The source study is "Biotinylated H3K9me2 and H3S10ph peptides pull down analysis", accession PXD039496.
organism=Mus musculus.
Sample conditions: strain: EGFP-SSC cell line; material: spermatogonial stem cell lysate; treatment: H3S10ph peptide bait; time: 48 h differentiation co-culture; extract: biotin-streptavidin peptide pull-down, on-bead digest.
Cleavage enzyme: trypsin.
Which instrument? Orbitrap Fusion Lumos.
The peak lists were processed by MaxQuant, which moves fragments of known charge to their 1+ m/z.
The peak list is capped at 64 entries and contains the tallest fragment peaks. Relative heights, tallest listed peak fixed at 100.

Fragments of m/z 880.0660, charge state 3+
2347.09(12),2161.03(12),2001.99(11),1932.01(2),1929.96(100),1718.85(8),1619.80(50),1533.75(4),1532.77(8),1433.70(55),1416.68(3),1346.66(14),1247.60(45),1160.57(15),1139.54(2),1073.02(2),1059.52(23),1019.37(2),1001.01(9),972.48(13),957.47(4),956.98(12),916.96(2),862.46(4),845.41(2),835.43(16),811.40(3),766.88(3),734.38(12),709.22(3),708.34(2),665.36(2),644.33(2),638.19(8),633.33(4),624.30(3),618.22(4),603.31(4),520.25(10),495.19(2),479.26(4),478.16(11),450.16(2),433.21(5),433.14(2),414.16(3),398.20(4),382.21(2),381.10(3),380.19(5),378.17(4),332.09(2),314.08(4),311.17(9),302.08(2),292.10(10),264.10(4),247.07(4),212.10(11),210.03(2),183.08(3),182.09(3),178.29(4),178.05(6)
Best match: [Carbamidomethyl]-M[Oxidation]SGEC[Carbamidomethyl]APNVSVSVSTSHTTISGGGSR - 70% or something else - 30%
Measured neutral mass: 2637.176 Da
Fragment assignments: 212.10: internal PN, 264.10: a2, 292.10: b2, 311.17: internal PNV, 382.21: internal APNV, 398.20: internal PNVS, 414.16: b4-CH4SO, 433.21: y5, 450.16: a4, 478.16: b4, 520.25: y6, 624.30: y13^2, 633.33: y7, 638.19: b5, 708.34: y15-H2O^2, 709.22: b6, 734.38: y8, 766.88: y16^2, 835.43: y9, 916.96: y19^2, 972.48: y10, 1001.01: y21^2, 1059.52: y11, 1160.57: y12, 1247.60: y13, 1346.66: y14, 1416.68: y15-NH3, 1433.70: y15, 1532.77: y16, 1619.80: y17, 1718.85: y18, 1929.96: y20, 2161.03: y22, 2347.09: y24